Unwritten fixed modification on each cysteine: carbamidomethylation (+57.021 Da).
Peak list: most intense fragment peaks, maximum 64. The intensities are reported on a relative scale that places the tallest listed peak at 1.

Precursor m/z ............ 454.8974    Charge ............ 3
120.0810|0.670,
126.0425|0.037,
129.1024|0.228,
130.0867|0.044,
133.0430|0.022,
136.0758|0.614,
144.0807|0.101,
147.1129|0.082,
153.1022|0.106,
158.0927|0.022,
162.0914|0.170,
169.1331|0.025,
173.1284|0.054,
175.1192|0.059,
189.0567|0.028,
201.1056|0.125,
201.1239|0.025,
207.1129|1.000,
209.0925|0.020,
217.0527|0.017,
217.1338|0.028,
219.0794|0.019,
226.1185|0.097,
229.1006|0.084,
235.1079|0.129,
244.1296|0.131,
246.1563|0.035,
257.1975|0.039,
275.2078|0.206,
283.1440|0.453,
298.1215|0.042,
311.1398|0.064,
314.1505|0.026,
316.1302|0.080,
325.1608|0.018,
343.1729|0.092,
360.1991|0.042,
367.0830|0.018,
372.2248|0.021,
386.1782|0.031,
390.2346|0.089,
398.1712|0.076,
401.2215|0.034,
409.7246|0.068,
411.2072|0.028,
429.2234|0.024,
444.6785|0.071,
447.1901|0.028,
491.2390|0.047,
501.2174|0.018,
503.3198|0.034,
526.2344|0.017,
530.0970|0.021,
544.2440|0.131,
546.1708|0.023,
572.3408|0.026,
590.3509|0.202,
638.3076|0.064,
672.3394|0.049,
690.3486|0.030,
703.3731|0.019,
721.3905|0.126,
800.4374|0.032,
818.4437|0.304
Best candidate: SFYFPMSIDKK
Match confidence: 0.99
Modified residues: none
Monoisotopic mass: 1361.6690 Da
Precursor error: +1.0 ppm
Share of listed intensity explained: 79%
Backbone bonds with an ion: 9 of 10
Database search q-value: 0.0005
Source protein: Coagulation factor XIII B chain (F13B, P05160)
Taxon: Homo sapiens
Neutral mass: 1361.670 Da
Residues whose order the peaks leave open: S1-F2
Peak assignments: immonium F at 120.08, y1-H2O+ at 129.10, y1-NH3+ at 130.09, immonium Y at 136.08, y1+ at 147.11, SI-CO internal at 173.13, PM-CO internal at 201.11, SI internal at 201.12, a2+ at 207.11, MS internal at 219.08, PM internal at 229.10, b2+ at 235.11, DK internal at 244.13, y2-H2O+ at 257.20, y2+ at 275.21, FY-CO internal at 283.14, PMS-H2O internal at 298.12, FY internal at 311.14, PMS internal at 316.13, y3-H2O+ at 372.22, y3+ at 390.23, b3+ at 398.17, y7++ at 409.72, MSID internal at 447.19, y4+ at 503.32, PMSID internal at 544.24, y5-H2O+ at 572.34, y5+ at 590.35, PMSIDK internal at 672.34, y6+ at 721.39, y7-H2O+ at 800.44, y7+ at 818.44

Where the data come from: Sample species: Homo sapiens. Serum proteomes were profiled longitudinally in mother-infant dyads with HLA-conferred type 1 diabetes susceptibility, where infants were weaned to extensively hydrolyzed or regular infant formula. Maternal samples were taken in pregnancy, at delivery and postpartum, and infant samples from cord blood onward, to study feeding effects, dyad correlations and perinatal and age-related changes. Sample conditions: material: serum; clinical group: HLA-conferred type 1 diabetes risk. Proteolytic enzyme: trypsin. Acquired on Q Exactive HF with HCD.